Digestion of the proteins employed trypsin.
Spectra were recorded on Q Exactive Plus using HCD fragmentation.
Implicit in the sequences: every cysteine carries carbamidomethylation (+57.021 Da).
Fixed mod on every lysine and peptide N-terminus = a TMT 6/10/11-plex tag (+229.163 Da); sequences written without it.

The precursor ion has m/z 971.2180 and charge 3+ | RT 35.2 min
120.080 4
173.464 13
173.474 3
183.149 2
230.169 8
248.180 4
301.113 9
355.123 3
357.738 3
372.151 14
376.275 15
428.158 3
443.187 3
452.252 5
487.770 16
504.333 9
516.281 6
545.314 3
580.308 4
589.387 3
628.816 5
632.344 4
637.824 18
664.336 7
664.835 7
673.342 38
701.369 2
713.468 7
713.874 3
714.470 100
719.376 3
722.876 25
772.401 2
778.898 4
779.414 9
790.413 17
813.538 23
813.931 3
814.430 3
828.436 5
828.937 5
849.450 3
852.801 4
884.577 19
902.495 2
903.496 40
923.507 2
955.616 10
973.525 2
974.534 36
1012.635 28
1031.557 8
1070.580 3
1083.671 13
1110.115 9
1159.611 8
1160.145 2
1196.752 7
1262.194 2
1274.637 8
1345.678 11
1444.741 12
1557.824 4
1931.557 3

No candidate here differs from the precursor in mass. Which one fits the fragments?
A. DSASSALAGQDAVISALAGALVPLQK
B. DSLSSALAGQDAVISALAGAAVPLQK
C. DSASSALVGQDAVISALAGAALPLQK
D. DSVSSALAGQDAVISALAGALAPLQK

Answer: B, DSLSSALAGQDAVISALAGAAVPLQK. Matched ions (b and y): 5 for A, 22 for B, 4 for C and 4 for D.

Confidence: 0.99
Peak annotations: 714.470 y4, 903.496 b7, 974.534 b8, 1012.635 y8, 813.538 y5, 884.577 y6, 790.413 b6, 376.275 y1, 372.151 internal AGQD, 1083.671 y9, 1444.741 b13, 1345.678 b12, 955.616 y7, 504.333 y2, 301.113 internal GQD, 230.169 whole tag, 1031.557 b9, 1274.637 b11, 1159.611 b10, 1196.752 y10, 1557.824 b14, 632.344 b4, 545.314 b3, 719.376 b5, 357.738 y4(2+), 772.401 b6-H2O, 701.369 b5-H2O